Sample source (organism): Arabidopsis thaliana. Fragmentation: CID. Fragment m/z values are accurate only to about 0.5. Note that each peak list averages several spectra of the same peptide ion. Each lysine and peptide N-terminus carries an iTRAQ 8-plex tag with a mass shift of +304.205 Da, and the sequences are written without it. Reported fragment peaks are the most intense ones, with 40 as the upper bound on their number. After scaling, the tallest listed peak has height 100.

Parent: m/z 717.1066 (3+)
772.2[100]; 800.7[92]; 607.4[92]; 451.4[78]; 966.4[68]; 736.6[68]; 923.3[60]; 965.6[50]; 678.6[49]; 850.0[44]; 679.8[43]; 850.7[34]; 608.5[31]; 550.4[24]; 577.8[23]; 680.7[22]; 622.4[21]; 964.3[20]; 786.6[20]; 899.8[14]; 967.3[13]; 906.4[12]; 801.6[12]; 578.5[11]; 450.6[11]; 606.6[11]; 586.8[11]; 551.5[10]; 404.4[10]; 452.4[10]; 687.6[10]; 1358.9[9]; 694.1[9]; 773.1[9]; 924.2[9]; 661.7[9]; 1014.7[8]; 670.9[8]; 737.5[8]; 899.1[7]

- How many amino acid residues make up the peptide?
  A total of 16 residues.

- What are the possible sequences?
  VLGLVLDSAADIAGVK
Assignment confidence: high

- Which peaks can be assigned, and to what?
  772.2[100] b_13 2+; 800.7[92] b_14 2+; 607.4[92] y_3; 451.4[78] y_1; 966.4[68] ?; 736.6[68] b_12 2+; 923.3[60] ?; 965.6[50] ?; 678.6[49] y_4; 850.0[44] b_15 2+; 679.8[43] ?; 850.7[34] ?; 608.5[31] y_3 isotope; 550.4[24] y_2; 577.8[23] b_9-H2O 2+; 680.7[22] ?; 622.4[21] b_10 2+; 964.3[20] ?; 786.6[20] b_5; 899.8[14] b_6; 967.3[13] ?; 906.4[12] ?; 801.6[12] ?; 578.5[11] ?; 450.6[11] b_6 2+; 606.6[11] ?; 586.8[11] b_9 2+; 551.5[10] ?; 404.4[10] b_1; 452.4[10] y_1 isotope; 687.6[10] b_4; 1358.9[9] b_11; 694.1[9] ?; 773.1[9] ?; 924.2[9] ?; 661.7[9] ?; 1014.7[8] b_7; 670.9[8] b_11-H2O 2+; 737.5[8] ?; 899.1[7] ?